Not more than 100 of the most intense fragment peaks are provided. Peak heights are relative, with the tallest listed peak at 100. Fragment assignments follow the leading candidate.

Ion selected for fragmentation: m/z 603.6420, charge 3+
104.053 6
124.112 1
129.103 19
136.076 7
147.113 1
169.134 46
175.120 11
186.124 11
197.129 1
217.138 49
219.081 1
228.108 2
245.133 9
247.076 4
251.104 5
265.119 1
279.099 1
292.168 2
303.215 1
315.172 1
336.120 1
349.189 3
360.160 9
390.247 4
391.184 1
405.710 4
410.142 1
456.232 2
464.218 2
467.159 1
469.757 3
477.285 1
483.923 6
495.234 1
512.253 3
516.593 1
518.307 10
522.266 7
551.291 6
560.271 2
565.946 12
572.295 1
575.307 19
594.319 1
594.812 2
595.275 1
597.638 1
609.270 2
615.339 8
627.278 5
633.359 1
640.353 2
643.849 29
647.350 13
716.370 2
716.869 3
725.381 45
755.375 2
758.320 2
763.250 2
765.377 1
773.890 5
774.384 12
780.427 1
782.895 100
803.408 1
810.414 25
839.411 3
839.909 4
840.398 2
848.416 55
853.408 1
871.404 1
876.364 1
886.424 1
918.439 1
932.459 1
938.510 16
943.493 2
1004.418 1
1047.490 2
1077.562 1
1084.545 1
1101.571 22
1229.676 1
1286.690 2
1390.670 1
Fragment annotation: {"M immonium": 104.053, "Y immonium": 136.076, "y1": 175.120, "int GK": 186.124, "a2": 217.138, "int MD-CO": 219.081, "b2": 245.133, "int MD": 247.076, "int DY-CO": 251.104, "int DY": 279.099, "int KY": 292.168, "y2": 303.215, "y5-H2O 2+": 315.172, "int DYG": 336.120, "int YGK": 349.189, "b3": 360.160, "y3": 390.247, "y6 2+": 405.710, "int MDY": 410.142, "int DYGK": 464.218, "int MDYG": 467.159, "y7 2+": 469.757, "int GKYK": 477.285, "y11 3+": 483.923, "int YGKY": 512.253, "y4": 518.307, "y12 3+": 522.266, "y8 2+": 551.291, "y13 3+": 565.946, "precursor-H2O 3+": 597.638, "y9 2+": 615.339, "y10 2+": 643.849, "y5": 647.350, "y11-H2O 2+": 716.370, "y11-NH3 2+": 716.869, "y11 2+": 725.381, "y12-H2O 2+": 773.890, "y12-NH3 2+": 774.384, "y12 2+": 782.895, "y6": 810.414, "y13-H2O 2+": 839.411, "y13-NH3 2+": 839.909, "y13 2+": 848.416, "b7": 871.404, "y7": 938.510, "y8-NH3": 1084.545, "y8": 1101.571, "y9": 1229.676, "y10": 1286.690}
ID: LMDYGKYKYEQSKR
Probability correct: 0.99
Alternatives: none
Modified residues: none; Chemical formula: C81H125N21O24S; Precursor error: +6.3 ppm; Backbone bonds with an ion: 13 of 13; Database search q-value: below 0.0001; Residues the ladder does not order: none

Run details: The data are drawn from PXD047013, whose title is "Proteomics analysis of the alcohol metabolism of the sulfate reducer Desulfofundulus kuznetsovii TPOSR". The sample is from Desulfofundulus sp. TPOSR. Sample conditions: strain: TPOSR (DSM 110707); genome: GCF_011393055.1; material: cells; treatment: lactate (20 mM) as electron donor; time: mid-exponential phase. Digest: trypsin. Instrument and fragmentation method: Orbitrap Exploris 480, HCD.